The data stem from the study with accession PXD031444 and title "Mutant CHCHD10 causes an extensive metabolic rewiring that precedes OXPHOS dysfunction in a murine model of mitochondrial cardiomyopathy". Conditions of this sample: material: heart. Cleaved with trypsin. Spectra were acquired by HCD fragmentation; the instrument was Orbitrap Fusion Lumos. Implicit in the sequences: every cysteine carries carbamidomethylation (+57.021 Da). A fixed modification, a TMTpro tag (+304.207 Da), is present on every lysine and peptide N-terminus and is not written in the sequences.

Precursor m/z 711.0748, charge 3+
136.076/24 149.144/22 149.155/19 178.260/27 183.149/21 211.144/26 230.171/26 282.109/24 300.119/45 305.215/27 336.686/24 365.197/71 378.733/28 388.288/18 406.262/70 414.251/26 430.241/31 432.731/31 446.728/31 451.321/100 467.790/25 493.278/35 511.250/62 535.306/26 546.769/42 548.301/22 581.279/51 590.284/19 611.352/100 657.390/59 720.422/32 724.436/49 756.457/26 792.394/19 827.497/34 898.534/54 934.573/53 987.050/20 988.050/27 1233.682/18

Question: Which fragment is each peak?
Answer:
  451.32 y1 +K
  611.35 y2 +C
  724.44 y3 +L
  934.57 y5 +PL
  467.79 y5(2+)
  1233.68 y8 +PSD
  406.26 b1 +T
  657.39 b4 +PPG
  756.46 b5 +V
  827.50 b6 +A
  898.53 b7 +A
  183.15 int PL-28
  211.14 int PL
  282.11 int PSD-18
  300.12 int PSD
  493.28 int PPGVAA
  305.22 tag ion

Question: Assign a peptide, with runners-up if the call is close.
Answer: TPPGVAAPSDPLLCK
Estimated confidence: 99%